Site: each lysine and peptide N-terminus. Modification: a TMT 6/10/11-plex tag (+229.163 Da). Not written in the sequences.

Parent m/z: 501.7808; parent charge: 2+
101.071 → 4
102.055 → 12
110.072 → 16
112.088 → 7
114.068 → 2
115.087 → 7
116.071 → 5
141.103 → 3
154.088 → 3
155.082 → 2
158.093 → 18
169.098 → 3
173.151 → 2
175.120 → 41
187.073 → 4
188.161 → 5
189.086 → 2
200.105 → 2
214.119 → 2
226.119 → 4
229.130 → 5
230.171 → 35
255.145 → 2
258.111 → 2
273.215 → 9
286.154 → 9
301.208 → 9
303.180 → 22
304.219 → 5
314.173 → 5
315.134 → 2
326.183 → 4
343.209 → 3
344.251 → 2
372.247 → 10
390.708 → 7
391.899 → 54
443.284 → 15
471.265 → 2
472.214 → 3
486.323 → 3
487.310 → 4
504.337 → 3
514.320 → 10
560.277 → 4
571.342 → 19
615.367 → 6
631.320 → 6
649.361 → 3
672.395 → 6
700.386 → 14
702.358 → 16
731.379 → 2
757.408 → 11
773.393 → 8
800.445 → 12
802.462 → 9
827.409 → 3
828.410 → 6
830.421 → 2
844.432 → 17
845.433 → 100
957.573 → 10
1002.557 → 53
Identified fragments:
y1+ +R: 175.120
y3+ +GA: 303.180
y6+ +AGE: 560.277
y7+ +A: 631.320
y8+ +A: 702.358
b1+ +A: 301.208
b2+ +A: 372.247
b3+ +A: 443.284
b4+ +A: 514.320
b5+ +G: 571.342
b6+ +E: 700.386
b7+ +G: 757.408
y1-NH3+: 158.093
y2-NH3+: 229.130
y3-NH3+: 286.154
y5-NH3+: 472.214
a1+: 273.215
a2+: 344.251
a4+: 486.323
a6+: 672.395
parent+: 1002.557
int AAG: 200.105
int AAA: 214.119
int AGE: 258.111
imm. E: 102.055
imm. R-NH3: 112.088
whole tag: 230.171
Best hit: AAAAGEGAR (0.99)
Formula: C38[13C]4H72N13[15N]O14
Theoretical neutral mass: 1001.5457 Da
Mass error: +1.3 ppm
Intensity explained: 51%
Precursor neutral mass: 1001.547 Da
Peptide ends: one end was not made by the enzyme

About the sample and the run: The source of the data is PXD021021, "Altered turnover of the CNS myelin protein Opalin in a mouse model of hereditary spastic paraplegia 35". In terms of species, the sample is from Mus musculus. Experimental condition: material: brain myelin; mixed conditions: wild type and FA2H knockout at 6, 13 and 17 months. Digestion of the proteins employed trypsin. MS instrument: LTQ Orbitrap Velos. Charge deconvolution was applied to those fragments whose charge was readable.